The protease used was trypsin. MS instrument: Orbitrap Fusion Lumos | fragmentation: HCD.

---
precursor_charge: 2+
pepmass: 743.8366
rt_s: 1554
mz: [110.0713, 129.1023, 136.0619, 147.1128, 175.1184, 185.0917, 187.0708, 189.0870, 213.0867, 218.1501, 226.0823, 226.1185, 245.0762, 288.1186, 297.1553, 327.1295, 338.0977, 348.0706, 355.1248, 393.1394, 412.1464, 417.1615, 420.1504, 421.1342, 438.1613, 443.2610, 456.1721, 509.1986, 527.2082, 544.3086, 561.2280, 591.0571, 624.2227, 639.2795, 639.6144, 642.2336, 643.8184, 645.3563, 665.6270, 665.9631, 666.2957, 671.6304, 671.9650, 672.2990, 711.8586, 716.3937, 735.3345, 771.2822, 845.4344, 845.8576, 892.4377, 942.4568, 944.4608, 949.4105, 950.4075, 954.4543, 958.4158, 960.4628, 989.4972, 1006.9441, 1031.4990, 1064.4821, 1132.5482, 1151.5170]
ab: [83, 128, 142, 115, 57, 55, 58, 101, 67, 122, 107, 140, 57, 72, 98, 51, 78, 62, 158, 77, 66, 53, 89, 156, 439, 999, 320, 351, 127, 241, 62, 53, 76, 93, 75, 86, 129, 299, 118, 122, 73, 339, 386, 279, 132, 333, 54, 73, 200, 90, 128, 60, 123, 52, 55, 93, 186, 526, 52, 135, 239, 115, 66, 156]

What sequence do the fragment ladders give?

Charge 2+ and m/z 743.8366 put the neutral mass of the precursor at 1485.659 Da.

y series, C-terminal residue first, counted from water plus a proton (19.018):
y1 147.1128: +128.0950 = K
y2 218.1501: +71.0373 = A
y4 443.2610: +225.1109 = a gap consistent with P + Q
y5 544.3086: +101.0476 = T
y6 645.3563: +101.0477 = T
y7 716.3937: +71.0374 = A
y8 845.4344: +129.0407 = E
y9 960.4628: +115.0284 = D
y10 1031.4990: +71.0362 = A
y11 1132.5482: +101.0492 = T
Gap between the last y ion and the whole peptide (MH+): 354.12 = residues not identified by this step

Beginning at a proton (1.007), read the b ions from the N-terminus:
b(n) 226.0823: +225.0750 = residues not identified by this step
b(n) 355.1248: +129.0425 = E
b(n) 456.1721: +101.0473 = T
b(n) 527.2082: +71.0361 = A
b(n) 642.2336: +115.0254 = D
b(n) 771.2822: +129.0486 = E

Result: [225.0750 Da]ETADEATT[225.1109 Da]AK, incomplete where a mass is shown.

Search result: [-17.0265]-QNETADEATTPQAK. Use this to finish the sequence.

The gap of 225.0750 is [-17.0265]-QN, calculated 225.075.
The gap of 225.1109 is PQ, calculated 225.111.
The peptide's calculated mass is 1485.658 Da.

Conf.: 0.99
Matched peaks:
y(1) 147.1128
y(2) 218.1501
y(4) 443.2610
y(5) 544.3086
y(6) 645.3563
y(7) 716.3937
y(8) 845.4344
y(9) 960.4628
y(10) 1031.4990
y(11) 1132.5482
b(2) 226.0823
b(3) 355.1248
b(4) 456.1721
b(5) 527.2082
b(6) 642.2336
b(7) 771.2822
y(1)-H2O 129.1023
y(9)-H2O 942.4568
b(3)-NH3 338.0977
b(4)-H2O 438.1613
b(5)-H2O 509.1986
b(6)-H2O 624.2227
a(3) 327.1295
int(AD) 187.0708
int(PQ) 226.1185
int(DE) 245.0762
int(TAD) 288.1186
int(PQA) 297.1553
int(ETAD) 417.1615